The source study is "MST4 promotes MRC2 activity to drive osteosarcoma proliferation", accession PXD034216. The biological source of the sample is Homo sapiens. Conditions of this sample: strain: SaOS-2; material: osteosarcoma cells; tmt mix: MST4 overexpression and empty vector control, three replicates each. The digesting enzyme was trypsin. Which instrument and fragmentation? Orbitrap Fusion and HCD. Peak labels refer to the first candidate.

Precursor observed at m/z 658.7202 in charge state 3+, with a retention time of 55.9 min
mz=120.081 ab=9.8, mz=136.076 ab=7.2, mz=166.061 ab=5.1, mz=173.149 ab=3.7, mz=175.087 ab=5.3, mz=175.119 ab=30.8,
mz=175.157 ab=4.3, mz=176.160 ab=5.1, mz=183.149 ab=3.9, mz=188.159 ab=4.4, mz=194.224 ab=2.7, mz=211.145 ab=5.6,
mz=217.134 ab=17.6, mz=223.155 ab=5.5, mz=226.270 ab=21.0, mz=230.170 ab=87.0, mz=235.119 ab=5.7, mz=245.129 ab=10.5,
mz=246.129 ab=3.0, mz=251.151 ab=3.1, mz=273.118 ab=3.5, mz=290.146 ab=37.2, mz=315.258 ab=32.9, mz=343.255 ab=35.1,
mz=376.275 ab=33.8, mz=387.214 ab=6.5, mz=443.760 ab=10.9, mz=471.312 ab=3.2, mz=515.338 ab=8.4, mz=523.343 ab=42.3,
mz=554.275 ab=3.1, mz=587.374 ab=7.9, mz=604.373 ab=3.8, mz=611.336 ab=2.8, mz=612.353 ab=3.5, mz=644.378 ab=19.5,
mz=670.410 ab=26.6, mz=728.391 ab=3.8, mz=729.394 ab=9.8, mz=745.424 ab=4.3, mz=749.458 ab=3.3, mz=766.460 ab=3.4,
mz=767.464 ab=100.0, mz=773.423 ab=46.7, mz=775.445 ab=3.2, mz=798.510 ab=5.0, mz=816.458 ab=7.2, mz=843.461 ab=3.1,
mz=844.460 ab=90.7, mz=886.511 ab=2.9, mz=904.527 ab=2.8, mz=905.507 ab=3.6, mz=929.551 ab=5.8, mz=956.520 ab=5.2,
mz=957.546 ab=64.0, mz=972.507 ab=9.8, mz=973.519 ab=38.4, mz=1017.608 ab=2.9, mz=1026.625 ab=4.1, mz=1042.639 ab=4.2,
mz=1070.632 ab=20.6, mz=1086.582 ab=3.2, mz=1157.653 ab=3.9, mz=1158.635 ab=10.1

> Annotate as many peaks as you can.
376.275: y1
523.343: y2
670.410: y3
767.464: y4
904.527: y5
1017.608: y6
816.458: y12^2+
343.255: b1
515.338: b3
644.378: b4
773.423: b5
844.460: b6
957.546: b7
1070.632: b8
749.458: y4-H2O
315.258: a1
745.424: a5
929.551: a7
1042.639: a8
217.134: PF-CO internal
223.155: LH-CO internal
235.119: HP internal
245.129: PF internal
251.151: LH internal
120.081: imm(F)
230.170: intact tag

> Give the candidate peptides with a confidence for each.
[TMT6plex]-ITAEEALLHPFFK[TMT6plex] (confidence 0.99)

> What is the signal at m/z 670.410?
The m/z 670.410 peak is y3, meaning the last 3 residues (FFK), charge 1+.

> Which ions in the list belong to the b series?
b1, b3, b4, b5, b6, b7 and b8.

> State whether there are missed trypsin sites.
Count: 0.

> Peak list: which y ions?
y1, y2, y3, y4, y5, y6 and y12.